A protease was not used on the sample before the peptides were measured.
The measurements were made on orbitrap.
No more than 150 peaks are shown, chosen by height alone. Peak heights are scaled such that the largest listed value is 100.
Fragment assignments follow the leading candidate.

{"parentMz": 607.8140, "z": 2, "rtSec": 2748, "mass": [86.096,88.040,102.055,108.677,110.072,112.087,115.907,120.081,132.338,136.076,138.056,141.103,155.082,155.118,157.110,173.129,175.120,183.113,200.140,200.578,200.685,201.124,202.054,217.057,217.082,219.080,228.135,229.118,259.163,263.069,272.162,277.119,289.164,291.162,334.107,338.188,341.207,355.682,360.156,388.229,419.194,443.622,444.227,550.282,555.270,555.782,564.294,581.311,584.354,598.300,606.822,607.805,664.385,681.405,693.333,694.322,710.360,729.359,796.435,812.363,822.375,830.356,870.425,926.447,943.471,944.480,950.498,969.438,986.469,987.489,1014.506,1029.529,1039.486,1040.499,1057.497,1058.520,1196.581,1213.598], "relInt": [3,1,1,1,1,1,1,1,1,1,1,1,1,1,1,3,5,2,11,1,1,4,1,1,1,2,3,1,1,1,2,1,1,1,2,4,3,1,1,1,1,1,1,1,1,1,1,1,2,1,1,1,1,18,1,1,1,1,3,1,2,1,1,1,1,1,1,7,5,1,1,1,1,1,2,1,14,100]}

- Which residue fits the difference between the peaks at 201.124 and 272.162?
  The gap is 71.038, which matches alanine (A), residue mass 71.037.

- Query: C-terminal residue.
  Arginine [R].

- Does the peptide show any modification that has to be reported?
  Yes. Mods: oxidation on M4.

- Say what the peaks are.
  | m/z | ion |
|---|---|
| 175.120 | y1 +R |
| 289.164 | y2 +N |
| 388.229 | y3 +V |
| 584.354 | y5 +PV |
| 681.405 | y6 +P |
| 341.207 | y6^2+ |
| 796.435 | y7 +D |
| 943.471 | y8 +M[Oxidation] |
| 1014.506 | y9 +A |
| 564.294 | y10^2+ +L |
| 201.124 | b2 +SL |
| 272.162 | b3 +A |
| 419.194 | b4 +M[Oxidation] |
| 157.110 | y1-H2O |
| 664.385 | y6-NH3 |
| 926.447 | y8-NH3 |
| 555.782 | y10-NH3^2+ |
| 183.113 | b2-H2O |
| 173.129 | a2 |
| 334.107 | int. AM[Oxidation]D |
| 86.096 | imm L/I |
| 88.040 | imm D |
| 112.087 | imm R-NH3 |
| 944.480 | y8 M+1 |

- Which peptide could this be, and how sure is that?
  SLAM[Oxidation]DPPVVNR (0.99)

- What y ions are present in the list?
  y1, y2, y3, y5, y6, y7, y8, y9 and y10.

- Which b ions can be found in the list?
  b2, b3 and b4.

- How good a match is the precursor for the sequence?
  The theoretical m/z is 607.8135, which gives an error of +0.8 ppm.